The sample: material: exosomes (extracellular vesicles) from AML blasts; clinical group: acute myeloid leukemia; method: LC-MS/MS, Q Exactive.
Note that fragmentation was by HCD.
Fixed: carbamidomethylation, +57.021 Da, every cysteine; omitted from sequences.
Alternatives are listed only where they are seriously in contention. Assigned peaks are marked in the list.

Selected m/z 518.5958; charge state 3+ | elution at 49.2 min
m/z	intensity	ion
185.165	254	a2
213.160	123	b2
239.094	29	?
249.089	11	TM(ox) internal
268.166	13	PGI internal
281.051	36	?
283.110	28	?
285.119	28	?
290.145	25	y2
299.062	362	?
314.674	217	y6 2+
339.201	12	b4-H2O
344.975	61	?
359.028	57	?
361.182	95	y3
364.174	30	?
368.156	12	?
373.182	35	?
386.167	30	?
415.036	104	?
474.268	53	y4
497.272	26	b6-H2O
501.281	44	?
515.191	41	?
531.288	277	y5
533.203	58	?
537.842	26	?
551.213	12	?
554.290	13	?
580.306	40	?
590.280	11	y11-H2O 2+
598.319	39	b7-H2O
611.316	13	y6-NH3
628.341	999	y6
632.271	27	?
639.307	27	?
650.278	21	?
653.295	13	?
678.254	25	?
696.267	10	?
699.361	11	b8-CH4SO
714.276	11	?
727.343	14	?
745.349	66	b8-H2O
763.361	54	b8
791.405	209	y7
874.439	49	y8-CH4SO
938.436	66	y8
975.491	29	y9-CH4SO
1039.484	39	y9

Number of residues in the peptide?
Residue count: 15.

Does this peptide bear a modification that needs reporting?
Yes, it bears oxidation on M8.

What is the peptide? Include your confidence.
VLSGGTTM(ox)YPGIADR (near certain)

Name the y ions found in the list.
y2, y3, y4, y5, y6, y7, y8 and y9.

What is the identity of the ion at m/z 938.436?
It is y8 at m/z 938.436: the last 8 residues (MYPGIADR), charge 1+.

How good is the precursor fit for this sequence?
Calc. m/z 518.5925, error +6.4 ppm.

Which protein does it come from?
Actin, cytoplasmic 2 (ACTG1, P63261), residues 298 to 312 (other genes whose proteins hold it: 4).